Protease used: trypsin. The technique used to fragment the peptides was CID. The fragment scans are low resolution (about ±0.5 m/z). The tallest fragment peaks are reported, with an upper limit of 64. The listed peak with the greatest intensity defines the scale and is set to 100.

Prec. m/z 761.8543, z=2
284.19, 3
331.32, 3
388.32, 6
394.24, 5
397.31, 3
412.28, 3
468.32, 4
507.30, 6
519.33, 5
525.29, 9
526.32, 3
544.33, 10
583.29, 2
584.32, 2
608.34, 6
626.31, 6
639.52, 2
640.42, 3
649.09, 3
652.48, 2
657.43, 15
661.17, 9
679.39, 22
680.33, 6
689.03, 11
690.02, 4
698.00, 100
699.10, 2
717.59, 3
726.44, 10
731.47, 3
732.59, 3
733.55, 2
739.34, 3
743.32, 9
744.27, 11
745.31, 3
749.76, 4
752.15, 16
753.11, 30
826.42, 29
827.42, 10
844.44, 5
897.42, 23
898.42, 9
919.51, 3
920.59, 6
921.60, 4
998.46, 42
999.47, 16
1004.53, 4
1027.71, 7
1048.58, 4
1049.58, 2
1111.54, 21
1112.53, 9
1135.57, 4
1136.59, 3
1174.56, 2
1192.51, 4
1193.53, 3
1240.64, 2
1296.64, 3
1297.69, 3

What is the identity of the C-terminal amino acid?
K, that is, lysine.

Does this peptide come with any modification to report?
Yes. On the peptide: carbamidomethylation on C10.

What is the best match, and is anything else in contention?
AGPGELTAFC(+57.02)MGPSK (99%)

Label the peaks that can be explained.
ion	m/z
y3	331.32
y4	388.32
b5-H2O	394.24
b5	412.28
b6-H2O	507.30
y5	519.33
b6	525.29
b6 iso1	526.32
b7-H2O	608.34
b7	626.31
y6 or b8-H2O	679.39
y13-H2O 2+	689.03
y13 2+	698.00
y14 2+	726.44
precursor-H2O 2+	753.11
y7	826.42
y7 iso1	827.42
b9	844.44
y8	897.42
y8 iso1	898.42
y9	998.46
y9 iso1	999.47
b10	1004.53
y10	1111.54
y10 iso1	1112.53
b11	1135.57
b11 iso1	1136.59
b12-H2O	1174.56
b12	1192.51
b12 iso1	1193.53
y11	1240.64

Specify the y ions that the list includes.
y3, y4, y5, y7, y8, y9, y10, y11, y13 and y14.

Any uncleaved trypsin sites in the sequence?
None were missed.